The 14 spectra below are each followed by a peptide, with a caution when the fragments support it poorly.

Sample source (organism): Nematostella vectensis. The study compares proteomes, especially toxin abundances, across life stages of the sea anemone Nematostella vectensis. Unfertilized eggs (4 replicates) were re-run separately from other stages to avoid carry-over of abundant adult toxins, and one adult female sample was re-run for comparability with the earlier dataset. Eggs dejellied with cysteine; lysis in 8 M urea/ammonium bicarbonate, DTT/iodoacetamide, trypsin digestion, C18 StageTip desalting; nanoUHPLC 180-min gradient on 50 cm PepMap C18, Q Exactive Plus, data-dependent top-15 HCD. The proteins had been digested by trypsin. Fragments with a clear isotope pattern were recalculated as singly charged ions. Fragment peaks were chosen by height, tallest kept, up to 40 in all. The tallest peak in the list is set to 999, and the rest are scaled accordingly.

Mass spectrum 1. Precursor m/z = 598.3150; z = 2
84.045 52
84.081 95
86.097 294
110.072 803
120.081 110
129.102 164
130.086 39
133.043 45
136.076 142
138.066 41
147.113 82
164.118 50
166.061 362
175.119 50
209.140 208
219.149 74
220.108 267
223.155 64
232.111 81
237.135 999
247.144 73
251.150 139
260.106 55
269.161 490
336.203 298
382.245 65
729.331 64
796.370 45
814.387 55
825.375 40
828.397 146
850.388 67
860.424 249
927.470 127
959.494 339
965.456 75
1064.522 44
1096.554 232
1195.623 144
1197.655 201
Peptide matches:
#1 VHVGNGSYLHL	0.99
Modified residues: none
Mass error: +0.7 ppm
Intensity explained: 67%
Source protein: Cystatin domain-containing protein (NEMVEDRAFT_v1g188037, A7SC06)
Annotation: 86.097 = imm L/I; 110.072 = imm H; 136.076 = imm Y; 209.140 = a2; 237.135 = b2; 251.150 = y2-H2O; 269.161 = y2; 336.203 = b3; 382.245 = y3; 796.370 = b8-H2O; 814.387 = b8; 860.424 = y8; 927.470 = b9; 959.494 = y9; 1064.522 = b10; 1096.554 = y10; 1195.623 = p

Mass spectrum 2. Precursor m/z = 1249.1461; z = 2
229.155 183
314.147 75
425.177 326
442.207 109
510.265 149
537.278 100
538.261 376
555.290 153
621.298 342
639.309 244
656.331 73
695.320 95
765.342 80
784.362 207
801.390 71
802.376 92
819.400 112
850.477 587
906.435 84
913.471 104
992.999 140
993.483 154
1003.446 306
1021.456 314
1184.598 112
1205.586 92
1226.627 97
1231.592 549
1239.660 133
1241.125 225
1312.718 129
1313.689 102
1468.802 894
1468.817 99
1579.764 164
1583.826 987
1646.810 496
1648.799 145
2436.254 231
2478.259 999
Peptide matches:
#1 IGLVETNADDRPLHDVYIVNSR selected as M+1	0.60
Annotation: 850.477 = y7; 913.471 = b9; 992.999 = y17 2+; 1184.598 = b11; 1239.660 = p-H2O 2+; 1312.718 = y11; 1468.802 = y12; 1583.826 = y13; 1646.810 = b15

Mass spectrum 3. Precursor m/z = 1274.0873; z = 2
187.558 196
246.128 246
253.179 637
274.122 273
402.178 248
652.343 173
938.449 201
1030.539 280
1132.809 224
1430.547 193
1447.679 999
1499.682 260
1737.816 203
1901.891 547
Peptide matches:
#1 C[Carbamidomethyl]IQENPEDIVEFAADYFNMLK selected as M+1	0.90
Modified residues: carbamidomethylation on C1
Intensity explained: 53%
Source protein: cAMP-dependent protein kinase regulatory subunit (NEMVEDRAFT_v1g234931, A7S513)
Annotation: 246.128 = a2; 274.122 = b2; 402.178 = b3; 652.343 = y5; 1447.679 = y12; 1901.891 = y16

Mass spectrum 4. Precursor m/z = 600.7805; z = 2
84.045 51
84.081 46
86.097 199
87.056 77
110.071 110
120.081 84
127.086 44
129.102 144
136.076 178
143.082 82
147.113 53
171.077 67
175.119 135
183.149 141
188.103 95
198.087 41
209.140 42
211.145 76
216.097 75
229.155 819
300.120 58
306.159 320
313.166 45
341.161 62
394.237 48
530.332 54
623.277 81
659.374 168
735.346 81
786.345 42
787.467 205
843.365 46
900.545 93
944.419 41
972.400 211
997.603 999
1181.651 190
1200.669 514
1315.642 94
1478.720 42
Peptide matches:
#1 LENHEYGEPI	0.80
Annotation: 84.045 = imm E-H2O; 86.097 = imm L/I; 87.056 = imm N; 110.071 = imm H; 136.076 = imm Y; 211.145 = y2-H2O; 229.155 = y2; 623.277 = b5; 786.345 = b6; 843.365 = b7; 972.400 = b8

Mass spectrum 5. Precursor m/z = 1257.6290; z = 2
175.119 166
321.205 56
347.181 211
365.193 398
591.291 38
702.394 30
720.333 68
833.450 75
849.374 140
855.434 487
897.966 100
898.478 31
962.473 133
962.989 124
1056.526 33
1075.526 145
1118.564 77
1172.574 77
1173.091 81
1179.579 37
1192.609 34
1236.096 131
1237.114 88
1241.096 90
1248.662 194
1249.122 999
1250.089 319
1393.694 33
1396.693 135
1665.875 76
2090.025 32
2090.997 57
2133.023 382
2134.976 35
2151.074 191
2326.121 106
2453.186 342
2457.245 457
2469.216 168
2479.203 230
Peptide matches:
#1 AVH[Carbamidomethyl]PEEELRGFAQYQQGIQTR	0.70
#2 [Carbamidomethyl]-AVHPEEELRGFAQYQQGIQTR	0.05
Same sequence; the site is what is uncertain.
Annotation under the best match: 175.119 = y1; 347.181 = b3-H2O; 365.193 = b3; 591.291 = b5; 702.394 = y6; 720.333 = b6; 833.450 = y14 2+; 849.374 = b7; 897.966 = y15 2+; 962.473 = b8; 1075.526 = y18 2+; 1118.564 = b9; 1172.574 = y19 2+; 1192.609 = y10; 1249.122 = p-NH3 2+; 1393.694 = b12; 1396.693 = y12; 1665.875 = y14; 2133.023 = y18-NH3; 2326.121 = y19-H2O

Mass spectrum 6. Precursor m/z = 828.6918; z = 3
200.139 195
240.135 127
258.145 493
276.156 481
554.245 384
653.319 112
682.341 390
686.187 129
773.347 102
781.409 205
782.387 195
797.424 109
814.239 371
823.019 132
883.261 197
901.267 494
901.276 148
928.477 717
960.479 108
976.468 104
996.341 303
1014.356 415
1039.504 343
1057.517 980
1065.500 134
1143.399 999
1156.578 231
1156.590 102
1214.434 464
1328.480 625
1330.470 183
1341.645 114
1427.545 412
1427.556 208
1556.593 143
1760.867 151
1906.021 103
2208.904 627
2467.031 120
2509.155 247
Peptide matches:
#1 C[Carbamidomethyl]N[Ammonia-loss]MC[Carbamidomethyl]HQSLEANVEFVKYDEK	0.65
#2 C[Carbamidomethyl]NMC[Carbamidomethyl]HQ[Ammonia-loss]SLEANVEFVKYDEK	0.05
Same sequence; the site is what is uncertain.
Annotation under the best match: 258.145 = y2-H2O; 276.156 = y2; 554.245 = y4; 682.341 = y5; 686.187 = b5; 781.409 = y6; 814.239 = b6; 823.019 = p-NH3 3+; 883.261 = b7-H2O; 901.276 = b7; 928.477 = y7; 996.341 = b8-H2O; 1014.356 = b8; 1039.504 = y8-H2O; 1057.517 = y8; 1143.399 = b9; 1156.590 = y9; 1214.434 = b10; 1328.480 = b11; 1427.545 = b12; 1556.593 = b13; 2208.904 = b18

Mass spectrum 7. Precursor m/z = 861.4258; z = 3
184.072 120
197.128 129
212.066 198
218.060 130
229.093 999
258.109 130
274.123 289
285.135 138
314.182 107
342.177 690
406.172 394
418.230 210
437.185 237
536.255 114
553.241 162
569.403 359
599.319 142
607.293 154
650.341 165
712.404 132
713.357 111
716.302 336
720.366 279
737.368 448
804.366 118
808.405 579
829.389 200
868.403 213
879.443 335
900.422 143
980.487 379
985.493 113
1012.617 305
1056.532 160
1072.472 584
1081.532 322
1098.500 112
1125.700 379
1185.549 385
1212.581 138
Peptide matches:
#1 NNIPVFSPAITDGAIGDAIYFHSY	0.90
Modified residues: none
Mass error: +2.6 ppm
Intensity explained: 41%
Source protein: deoxyhypusine synthase (NEMVEDRAFT_v1g172583, A7SNR4)
Annotation: 212.066 = b2-NH3; 229.093 = b2; 314.182 = a3; 342.177 = b3; 406.172 = y3; 553.241 = y4; 599.319 = internal-PVFSPA; 716.302 = y5; 829.389 = y6; 900.422 = y7; 1072.472 = y9; 1185.549 = y10

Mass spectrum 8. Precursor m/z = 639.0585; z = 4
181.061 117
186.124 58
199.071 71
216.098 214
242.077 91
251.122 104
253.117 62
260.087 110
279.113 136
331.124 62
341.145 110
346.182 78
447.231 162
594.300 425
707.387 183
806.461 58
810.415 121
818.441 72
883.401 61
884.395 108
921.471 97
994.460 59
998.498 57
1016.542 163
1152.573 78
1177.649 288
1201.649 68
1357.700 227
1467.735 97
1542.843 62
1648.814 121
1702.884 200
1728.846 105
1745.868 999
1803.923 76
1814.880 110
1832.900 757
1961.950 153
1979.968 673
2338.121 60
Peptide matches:
#1 SQDGSVFSPYQHNGKDVIFTGNR	0.99
Modified residues: none
Mass error: +0.2 ppm
Intensity explained: 71%
Source protein: Uncharacterized protein (NEMVEDRAFT_v1g247592, A7SV43)
Annotation: 186.124 = internal-GK; 199.071 = b2-NH3; 216.098 = b2; 242.077 = internal-DGS-H2O; 260.087 = internal-DGS; 331.124 = b3; 346.182 = y3; 447.231 = y4; 594.300 = y5; 707.387 = y6; 921.471 = y8; 1357.700 = y12; 1467.735 = y13-H2O; 1648.814 = y14; 1728.846 = y15-NH3; 1745.868 = y15; 1814.880 = y16-H2O; 1832.900 = y16; 1961.950 = y17-H2O; 1979.968 = y17; 2338.121 = y21

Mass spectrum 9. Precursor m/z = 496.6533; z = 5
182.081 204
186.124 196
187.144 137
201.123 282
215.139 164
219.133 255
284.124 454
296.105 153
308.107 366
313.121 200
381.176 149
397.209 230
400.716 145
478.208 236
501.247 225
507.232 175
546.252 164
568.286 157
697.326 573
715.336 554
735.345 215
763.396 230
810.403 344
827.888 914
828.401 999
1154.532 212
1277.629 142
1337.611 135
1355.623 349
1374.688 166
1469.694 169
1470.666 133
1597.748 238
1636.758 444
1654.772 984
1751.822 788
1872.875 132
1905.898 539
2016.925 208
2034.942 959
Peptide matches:
#1 GKWEPHTGHHTSLEGPPGEILTV	0.90
Modified residues: none
Mass error: +0.4 ppm
Intensity explained: 59%
Annotation: 186.124 = b2; 187.144 = internal-LT-CO; 201.123 = y2-H2O; 215.139 = internal-LT; 219.133 = y2; 284.124 = internal-EGP; 381.176 = internal-EGPP; 397.209 = internal-LEGP; 501.247 = b4; 507.232 = b9-NH3 2+; 827.888 = b15 2+; 1337.611 = b12-H2O; 1355.623 = b12; 1597.748 = b14; 1636.758 = b15-H2O; 1654.772 = b15; 1751.822 = b16; 1905.898 = b18; 2016.925 = b19-H2O; 2034.942 = b19

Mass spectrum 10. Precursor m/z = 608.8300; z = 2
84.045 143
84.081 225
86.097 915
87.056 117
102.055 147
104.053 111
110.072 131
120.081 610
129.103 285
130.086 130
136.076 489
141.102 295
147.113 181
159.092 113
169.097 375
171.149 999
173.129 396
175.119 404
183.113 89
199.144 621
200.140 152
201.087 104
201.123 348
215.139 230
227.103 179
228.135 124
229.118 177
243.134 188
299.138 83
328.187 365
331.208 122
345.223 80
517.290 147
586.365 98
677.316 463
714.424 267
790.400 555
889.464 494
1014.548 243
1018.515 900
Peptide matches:
#1 VVEVLC[Carbamidomethyl]WGVR	0.99
Modified residues: carbamidomethylation on C6
Mass error: +1.7 ppm
Intensity explained: 57%
Source protein: C2 domain-containing protein (NEMVEDRAFT_v1g98802, A7RZG6)
Annotation: 84.045 = imm E-H2O; 86.097 = imm L/I; 102.055 = imm E; 159.092 = imm W; 171.149 = a2; 175.119 = y1; 199.144 = b2; 201.123 = internal-VE-CO; 229.118 = internal-VE; 328.187 = b3; 331.208 = y3; 517.290 = y4; 677.316 = y5; 790.400 = y6; 889.464 = y7; 1018.515 = y8

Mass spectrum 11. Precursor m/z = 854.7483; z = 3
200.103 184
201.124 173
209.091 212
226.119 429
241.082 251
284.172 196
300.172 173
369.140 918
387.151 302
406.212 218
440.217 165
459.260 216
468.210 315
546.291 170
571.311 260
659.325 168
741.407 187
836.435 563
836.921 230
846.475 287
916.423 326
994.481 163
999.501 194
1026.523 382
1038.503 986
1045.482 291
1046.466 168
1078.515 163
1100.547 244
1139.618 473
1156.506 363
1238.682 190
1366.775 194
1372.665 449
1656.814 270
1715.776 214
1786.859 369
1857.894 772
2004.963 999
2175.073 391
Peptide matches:
#1 EEQVAFADWINSSLKEDESVHK selected as M+1	0.90
Modified residues: none
Intensity explained: 49%
Source protein: Uncharacterized protein (NEMVEDRAFT_v1g167354, A7S7E1)
Annotation: 201.124 = internal-SL; 241.082 = b2-H2O; 284.172 = y2; 300.172 = internal-WI; 369.140 = b3-H2O; 387.151 = b3; 468.210 = b4-H2O; 994.481 = y17-NH3 2+; 1038.503 = y18 2+; 1372.665 = y12; 1786.859 = y15; 1857.894 = y16; 2004.963 = y17; 2175.073 = y19

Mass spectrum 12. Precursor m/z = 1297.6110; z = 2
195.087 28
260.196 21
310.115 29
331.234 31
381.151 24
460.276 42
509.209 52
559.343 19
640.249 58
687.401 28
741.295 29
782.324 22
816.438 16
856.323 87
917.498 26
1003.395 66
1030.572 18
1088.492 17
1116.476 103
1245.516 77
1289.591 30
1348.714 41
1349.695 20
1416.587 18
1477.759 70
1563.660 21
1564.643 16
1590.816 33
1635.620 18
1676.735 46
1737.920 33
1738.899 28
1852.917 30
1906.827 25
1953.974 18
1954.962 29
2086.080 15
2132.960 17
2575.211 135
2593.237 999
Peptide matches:
#1 HGDAQMTDFIEGNFLTEQVEAIK selected as M+1	0.99
Modified residues: none
Intensity explained: 47%
Source protein: Ferritin (NEMVEDRAFT_v1g235103, A7S8I6)
Annotation: 195.087 = b2; 260.196 = y2; 310.115 = b3; 331.234 = y3; 381.151 = b4; 460.276 = y4; 509.209 = b5; 559.343 = y5; 640.249 = b6; 687.401 = y6; 741.295 = b7; 782.324 = b14 2+; 816.438 = y7; 856.323 = b8; 917.498 = y8; 1003.395 = b9; 1030.572 = y9; 1116.476 = b10; 1245.516 = b11; 1348.714 = y12; 1416.587 = b13; 1477.759 = y13; 1563.660 = b14; 1590.816 = y14; 1676.735 = b15; 1737.920 = y15; 1852.917 = y16; 1906.827 = b17; 1953.974 = y17; 1954.962 = y17 M+1

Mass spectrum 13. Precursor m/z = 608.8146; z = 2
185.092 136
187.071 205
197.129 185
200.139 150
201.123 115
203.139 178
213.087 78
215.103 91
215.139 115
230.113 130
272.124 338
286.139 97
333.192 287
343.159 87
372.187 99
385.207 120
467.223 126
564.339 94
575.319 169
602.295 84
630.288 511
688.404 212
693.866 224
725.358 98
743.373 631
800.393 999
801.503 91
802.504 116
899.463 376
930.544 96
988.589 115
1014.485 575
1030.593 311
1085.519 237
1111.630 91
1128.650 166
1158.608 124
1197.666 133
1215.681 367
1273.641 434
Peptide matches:
#1 HTDLYLGVDAL	0.99
Modified residues: none
Mass error: +0.9 ppm
Intensity explained: 55%
Source protein: FERM domain-containing protein (NEMVEDRAFT_v1g247943, A7SXF9)
Annotation: 187.071 = internal-DA; 203.139 = y2; 215.103 = internal-VD; 272.124 = internal-GVD; 286.139 = internal-VDA; 343.159 = internal-GVDA; 372.187 = b6 2+; 385.207 = internal-LGVD; 467.223 = b4; 602.295 = a5; 630.288 = b5; 725.358 = b6-H2O; 743.373 = b6; 800.393 = b7; 899.463 = b8; 1014.485 = b9; 1085.519 = b10

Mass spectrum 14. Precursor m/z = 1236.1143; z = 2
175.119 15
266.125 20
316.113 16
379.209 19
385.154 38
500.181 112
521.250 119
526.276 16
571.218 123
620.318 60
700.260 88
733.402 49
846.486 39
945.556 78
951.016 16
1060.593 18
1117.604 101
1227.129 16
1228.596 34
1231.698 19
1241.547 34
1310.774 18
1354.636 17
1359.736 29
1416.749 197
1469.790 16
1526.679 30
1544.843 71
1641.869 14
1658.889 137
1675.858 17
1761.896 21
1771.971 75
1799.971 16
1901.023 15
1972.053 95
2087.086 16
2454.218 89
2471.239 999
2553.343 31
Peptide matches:
#1 C[Pyro-carbamidomethyl]LQDAEINKGEIGDVLLVGGMTR	0.70
Annotation: 175.119 = y1; 316.113 = internal-DAE; 385.154 = b3; 500.181 = b4; 521.250 = y5; 571.218 = b5; 620.318 = y6; 700.260 = b6; 733.402 = y7; 846.486 = y8; 945.556 = y9; 951.016 = y18 2+; 1117.604 = y11; 1241.547 = b11; 1354.636 = b12; 1359.736 = y13; 1416.749 = y14; 1526.679 = b14; 1544.843 = y15; 1641.869 = y16-NH3; 1658.889 = y16; 1771.971 = y17; 1901.023 = y18; 1972.053 = y19; 2087.086 = y20; 2471.239 = p